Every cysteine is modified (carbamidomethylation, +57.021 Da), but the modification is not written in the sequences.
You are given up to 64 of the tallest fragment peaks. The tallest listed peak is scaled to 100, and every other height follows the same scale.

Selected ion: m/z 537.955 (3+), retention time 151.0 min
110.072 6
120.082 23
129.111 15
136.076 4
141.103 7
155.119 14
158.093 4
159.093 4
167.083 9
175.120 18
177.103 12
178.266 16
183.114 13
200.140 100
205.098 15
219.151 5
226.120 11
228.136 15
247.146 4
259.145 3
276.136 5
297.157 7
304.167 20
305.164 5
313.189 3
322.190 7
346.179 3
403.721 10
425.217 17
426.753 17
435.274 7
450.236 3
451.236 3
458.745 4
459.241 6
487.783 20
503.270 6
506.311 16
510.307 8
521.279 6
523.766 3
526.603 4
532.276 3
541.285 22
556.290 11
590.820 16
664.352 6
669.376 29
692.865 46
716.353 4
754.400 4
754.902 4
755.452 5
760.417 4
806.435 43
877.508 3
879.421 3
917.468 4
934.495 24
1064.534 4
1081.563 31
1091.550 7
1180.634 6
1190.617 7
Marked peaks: 175.120 y1+ +R, 322.190 y2+ +F, 435.274 y3+ +L, 506.311 y4+ +A, 669.376 y5+ +Y, 403.721 y6++ +H, 934.495 y7+ +Q, 1081.563 y8+ +F, 541.285 y8++, 1180.634 y9+ +V, 590.820 y9++, 664.352 y10++ +F, 692.865 y11++ +G, 228.136 b2+ +NI, 158.093 y1-NH3+, 305.164 y2-NH3+, 917.468 y7-NH3+, 459.241 y7-NH3++, 1064.534 y8-NH3+, 200.140 a2+, 532.276 p-NH3+++, 806.435 p++, 177.103 internal GF-CO, 205.098 internal GF, 219.151 internal FV-CO, 247.146 internal FV, 276.136 internal FQ, 304.167 internal GFV, 451.236 internal GFVF, 110.072 immonium H, 120.082 immonium F, 136.076 immonium Y
Top hit: NIGFVFQHYALFR - 99%
Modified residues: none; Bond coverage: 11 of 12; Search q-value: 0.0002; Protein match: Probable sulfate uptake ABC transporter, ATP-binding protein (RHE_PE00256, Q2K0P8); Position in protein: 75-87; Organism: Rhizobium etli; Neutral mass: 1610.843 Da; Order not shown by the fragments: N1-I2

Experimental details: The sample was prepared from Rhizobium etli CFN 42. Conditions of this sample: strain: CFN42; material: bacteroids from root nodules; setting: symbiosis with Phaseolus vulgaris; time: 18 days post-inoculation. The protease here was trypsin. The spectra come from LTQ, and fragmentation was by HCD.